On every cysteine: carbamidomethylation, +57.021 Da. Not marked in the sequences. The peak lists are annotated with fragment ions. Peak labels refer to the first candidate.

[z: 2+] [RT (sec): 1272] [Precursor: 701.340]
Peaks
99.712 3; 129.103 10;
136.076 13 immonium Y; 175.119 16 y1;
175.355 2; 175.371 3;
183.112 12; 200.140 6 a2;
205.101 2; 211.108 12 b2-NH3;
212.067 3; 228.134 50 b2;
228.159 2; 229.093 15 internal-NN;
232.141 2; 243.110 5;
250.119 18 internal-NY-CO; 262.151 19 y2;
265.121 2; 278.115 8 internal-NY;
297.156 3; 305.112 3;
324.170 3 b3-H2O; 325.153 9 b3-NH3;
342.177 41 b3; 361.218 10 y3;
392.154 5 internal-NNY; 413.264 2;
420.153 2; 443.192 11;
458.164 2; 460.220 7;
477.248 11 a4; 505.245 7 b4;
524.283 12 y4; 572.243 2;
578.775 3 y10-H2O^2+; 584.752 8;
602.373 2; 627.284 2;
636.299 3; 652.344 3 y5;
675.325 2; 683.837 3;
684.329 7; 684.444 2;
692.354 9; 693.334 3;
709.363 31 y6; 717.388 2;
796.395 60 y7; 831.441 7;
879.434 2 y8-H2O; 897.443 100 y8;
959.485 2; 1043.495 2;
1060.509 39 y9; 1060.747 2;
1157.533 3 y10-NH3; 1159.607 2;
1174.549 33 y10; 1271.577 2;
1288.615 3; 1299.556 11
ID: LNNYTSGQYVSR
Est. probability: 99%
Formula: C60H92N18O21 | Calculated monoisotopic mass: 1400.6684 Da | Matched intensity: 77% | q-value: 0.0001 | Protein: Glucose-6-phosphate 1-dehydrogenase (PSYICH_LOCUS4146, A0A9P0CN54) | Location: 117-128 | Taxon: Psylliodes chrysocephalus | Residues the ladder does not order: L1-N2

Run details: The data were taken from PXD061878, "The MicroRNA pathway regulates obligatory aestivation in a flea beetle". Source species: Psylliodes chrysocephalus. Recorded for this sample: material: whole body, adult females (pool of 4). Digestion of the proteins employed trypsin. Which instrument and fragmentation? Q Exactive and HCD.